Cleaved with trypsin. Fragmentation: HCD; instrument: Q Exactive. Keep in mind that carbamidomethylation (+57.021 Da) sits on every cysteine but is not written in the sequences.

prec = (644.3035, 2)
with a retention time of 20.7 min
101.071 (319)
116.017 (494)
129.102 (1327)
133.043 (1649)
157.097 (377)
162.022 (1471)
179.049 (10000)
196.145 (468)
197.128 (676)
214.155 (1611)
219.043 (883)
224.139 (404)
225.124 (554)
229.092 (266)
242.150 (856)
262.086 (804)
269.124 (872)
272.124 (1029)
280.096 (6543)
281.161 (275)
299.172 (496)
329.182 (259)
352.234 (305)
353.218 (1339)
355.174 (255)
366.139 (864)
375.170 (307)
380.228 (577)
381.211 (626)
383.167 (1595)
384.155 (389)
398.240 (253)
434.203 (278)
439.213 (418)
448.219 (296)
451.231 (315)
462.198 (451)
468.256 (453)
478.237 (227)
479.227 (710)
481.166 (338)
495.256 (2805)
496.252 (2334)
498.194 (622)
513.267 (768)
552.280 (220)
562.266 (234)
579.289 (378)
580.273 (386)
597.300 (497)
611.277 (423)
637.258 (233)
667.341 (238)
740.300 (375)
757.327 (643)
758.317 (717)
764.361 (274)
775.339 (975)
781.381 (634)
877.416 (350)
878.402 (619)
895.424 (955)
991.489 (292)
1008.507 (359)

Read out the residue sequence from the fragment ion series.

Precursor m/z = 644.3035, charge = 2+, neutral mass = 1286.592 Da.

Series: y; read from: C-terminus; start: water plus a proton (19.018):
y1 179.049: +160.031 = C(+57.02)
y2 280.096: +101.047 = T
y(n) 775.339: +495.243 = a gap, not read here
Mass difference, last y ion to MH+: 512.26 = a gap, not read here

b ladder as read from the N-terminus, with a proton (1.007) as the base:
b2 242.150: +241.143 = a gap (could be L/I + Q, in either order)
b3 299.172: +57.022 = G
b4 398.240: +99.068 = V
b5 513.267: +115.027 = D
b7 667.341: +154.074 = a gap (could be G + P, in either order)
b8 781.381: +114.040 = N
b9 895.424: +114.043 = N
b10 1008.507: +113.083 = L/I
Delta (MH+ - H2O - last b): 261.08 = a gap (could be C(+57.02) + T, or M(+15.99) + N, in either order)

What the steps support is (241.143 Da)GVD(154.074 Da)NNLTC; they leave the rest open. L = Leu or Ile.

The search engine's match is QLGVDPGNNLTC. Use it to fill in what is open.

241.143 Da is QL, whose residues add up to 241.143.
154.074 Da is PG, whose residues add up to 154.074.
The peptide's calculated mass is 1286.593 Da.

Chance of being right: 0.99
Marked peaks:
m/z 101.07: a1
m/z 129.10: GV-CO internal
m/z 133.04: imm C(cam)
m/z 157.10: GV internal
m/z 179.05: y1
m/z 214.16: a2
m/z 224.14: b2-H2O
m/z 225.12: b2-NH3
m/z 229.09: NN internal
m/z 242.15: b2
m/z 262.09: y2-H2O
m/z 269.12: PGN internal
m/z 272.12: GVD internal
m/z 280.10: y2
m/z 281.16: b3-H2O
m/z 299.17: b3
m/z 329.18: NLT internal
m/z 375.17: y3-H2O
m/z 380.23: b4-H2O
m/z 381.21: b4-NH3
m/z 383.17: PGNN internal
m/z 398.24: b4
m/z 495.26: b5-H2O
m/z 496.25: PGNNL internal
m/z 513.27: b5
m/z 597.30: PGNNLT internal
m/z 667.34: b7
m/z 757.33: y7-H2O
m/z 758.32: y7-NH3
m/z 764.36: b8-NH3
m/z 775.34: y7
m/z 781.38: b8
m/z 877.42: b9-H2O
m/z 878.40: b9-NH3
m/z 895.42: b9
m/z 991.49: b10-NH3
m/z 1008.51: b10